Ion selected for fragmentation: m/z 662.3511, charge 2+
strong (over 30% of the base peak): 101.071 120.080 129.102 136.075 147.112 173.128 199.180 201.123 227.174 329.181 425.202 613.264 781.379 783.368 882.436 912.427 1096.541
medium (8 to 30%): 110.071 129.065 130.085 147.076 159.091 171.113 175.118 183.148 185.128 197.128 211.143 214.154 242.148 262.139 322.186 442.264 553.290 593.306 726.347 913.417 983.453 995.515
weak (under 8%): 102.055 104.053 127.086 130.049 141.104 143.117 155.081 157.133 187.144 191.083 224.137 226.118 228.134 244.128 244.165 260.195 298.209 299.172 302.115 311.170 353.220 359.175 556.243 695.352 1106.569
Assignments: 147.11 is y1, 262.14 is y2, 425.20 is y3, 556.24 is y4, 613.26 is y5, 726.35 is y6, 783.37 is y7, 882.44 is y8, 995.52 is y9, 201.12 is b2, 329.18 is b3, 442.26 is b4, 129.10 is y1-18, 130.09 is y1-17, 244.13 is y2-18, 553.29 is y10-18(2+), 311.17 is b3-18, 173.13 is a2, 143.12 is int GL-28, 171.11 is int GL, 214.15 is int LQ-28, 228.13 is int GLG, 242.15 is int LQ, 359.18 is int GLGM, 101.07 is immonium Q, 104.05 is immonium M, 136.08 is immonium Y
Match: SLQLVGLGMYDK, secure, 99%
Formula: C59H98N14O18S | Calculated monoisotopic mass: 1322.6904 Da | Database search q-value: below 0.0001 | Source protein: MRPS27 (MEDL_52576, A0A8S3UC83) | Residues: 259-270 | Organism: Mytilus edulis | Order not fixed by the main ion series: S1-L2

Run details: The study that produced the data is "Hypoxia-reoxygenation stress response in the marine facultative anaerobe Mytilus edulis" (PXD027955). Sample from Mytilus edulis. Experimental condition: material: digestive gland mitochondria; extract: phosphoprotein enrichment; treatment: normoxic control. Proteins were subjected to digestion with trypsin. Instrument = Q Exactive.